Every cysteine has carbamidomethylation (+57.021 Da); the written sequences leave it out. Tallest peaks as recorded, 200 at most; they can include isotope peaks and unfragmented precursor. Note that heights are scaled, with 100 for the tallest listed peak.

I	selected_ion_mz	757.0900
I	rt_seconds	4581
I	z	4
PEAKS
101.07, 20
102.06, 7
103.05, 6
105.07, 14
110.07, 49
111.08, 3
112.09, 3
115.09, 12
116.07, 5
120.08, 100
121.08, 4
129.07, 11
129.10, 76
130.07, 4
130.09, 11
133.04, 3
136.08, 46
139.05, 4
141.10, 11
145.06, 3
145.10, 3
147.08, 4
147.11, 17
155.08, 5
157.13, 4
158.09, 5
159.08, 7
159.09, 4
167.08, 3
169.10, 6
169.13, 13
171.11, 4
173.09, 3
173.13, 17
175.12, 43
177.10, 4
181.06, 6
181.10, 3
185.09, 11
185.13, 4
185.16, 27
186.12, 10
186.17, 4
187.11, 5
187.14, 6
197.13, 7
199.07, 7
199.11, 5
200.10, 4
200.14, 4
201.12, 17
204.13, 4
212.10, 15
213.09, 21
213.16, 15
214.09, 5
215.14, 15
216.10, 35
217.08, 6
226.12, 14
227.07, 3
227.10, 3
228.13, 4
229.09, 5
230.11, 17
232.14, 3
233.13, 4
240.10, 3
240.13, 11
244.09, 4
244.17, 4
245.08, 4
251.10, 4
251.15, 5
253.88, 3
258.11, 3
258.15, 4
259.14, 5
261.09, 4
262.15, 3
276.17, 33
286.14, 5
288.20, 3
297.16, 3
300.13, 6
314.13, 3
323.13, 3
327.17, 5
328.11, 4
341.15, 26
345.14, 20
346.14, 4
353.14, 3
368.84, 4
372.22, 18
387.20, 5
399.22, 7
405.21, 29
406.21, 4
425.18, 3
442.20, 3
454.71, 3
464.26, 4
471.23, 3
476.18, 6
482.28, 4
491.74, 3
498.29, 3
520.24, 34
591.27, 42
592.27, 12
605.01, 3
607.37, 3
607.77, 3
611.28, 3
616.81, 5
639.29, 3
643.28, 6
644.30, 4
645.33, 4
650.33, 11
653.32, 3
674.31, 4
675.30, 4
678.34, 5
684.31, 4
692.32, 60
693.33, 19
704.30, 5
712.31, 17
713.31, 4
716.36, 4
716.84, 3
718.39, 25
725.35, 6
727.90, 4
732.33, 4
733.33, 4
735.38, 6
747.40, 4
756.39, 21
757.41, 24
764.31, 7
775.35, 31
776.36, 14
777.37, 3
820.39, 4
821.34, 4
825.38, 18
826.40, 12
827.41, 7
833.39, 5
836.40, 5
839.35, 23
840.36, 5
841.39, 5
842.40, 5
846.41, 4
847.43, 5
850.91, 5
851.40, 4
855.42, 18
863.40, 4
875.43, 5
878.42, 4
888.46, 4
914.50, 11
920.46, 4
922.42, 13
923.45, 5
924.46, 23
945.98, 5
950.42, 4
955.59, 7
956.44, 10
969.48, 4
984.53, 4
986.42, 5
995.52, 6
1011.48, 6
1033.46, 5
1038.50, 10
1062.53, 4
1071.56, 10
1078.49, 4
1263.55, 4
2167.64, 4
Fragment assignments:
y1 +R: 175.12
y2 +T: 276.17
y3 +E: 405.21
y4 +D: 520.24
y5 +A: 591.27
y6 +T: 692.32
y7 +M(+15.99): 839.35
y8 +F: 986.42
b2 +SQ: 216.10
b3 +E: 345.14
b4 +M: 476.18
b6 +VH: 712.31
b7 +L: 825.38
b8 +V: 924.46
b9 +N: 1038.50
b17(2+): 956.44
y1-NH3: 158.09
y2-NH3: 259.14
y3-H2O: 387.20
y6-H2O: 674.31
y7-CH4SO: 775.35
y7-H2O: 821.34
y8-CH4SO: 922.42
b2-NH3: 199.07
b3-NH3: 328.11
b15-H2O(2+): 841.39
a6: 684.31
internal TA-CO: 145.10
internal TA-H2O: 155.08
internal TP-CO: 171.11
internal TA: 173.09
internal TP-H2O: 181.10
internal PD-CO: 185.09
internal LV-CO: 185.16
internal TP: 199.11
internal PD: 213.09
internal LV: 213.16
internal ES: 217.08
internal DE-H2O: 227.07
internal QE-CO: 230.11
internal QE-H2O: 240.10
internal KE-H2O: 240.13
internal DQ: 244.09
internal DE: 245.08
internal HL: 251.15
internal QE: 258.11
internal KE: 258.15
internal EM: 261.09
internal TPD: 314.13
internal PDQ: 341.15
internal HLVN: 464.26
immonium Q: 101.07
immonium E: 102.06
immonium H: 110.07
immonium R-NH3: 112.09
immonium F: 120.08
immonium H M+1: 111.08
immonium F M+1: 121.08
internal LV-CO M+1: 186.17
y3 M+1: 406.21
y6 M+1: 693.33
b6 M+1: 713.31
y7-CH4SO M+1: 776.36
y7 M+1: 840.36
Proposed peptide: SQEMVHLVNKESSETPDQFM(+15.99)TADETR
Confidence: 0.90
Modified residues: oxidation on M20 | Molecular formula: C124H197N35O49S2 | Share of listed intensity explained: 51% | Backbone bonds with an ion: 16 of 25 | Stretches of unproven order: S1-Q2, V5-H6, K10-D17

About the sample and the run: This one is from Homo sapiens. Sample conditions: material: fibroblast cells; treatment: interleukin 1-beta; extract: nuclear protein fraction; method: data-dependent LC-MS/MS, Q Exactive, label-free. Protein cleavage by trypsin. Acquired with HCD fragmentation.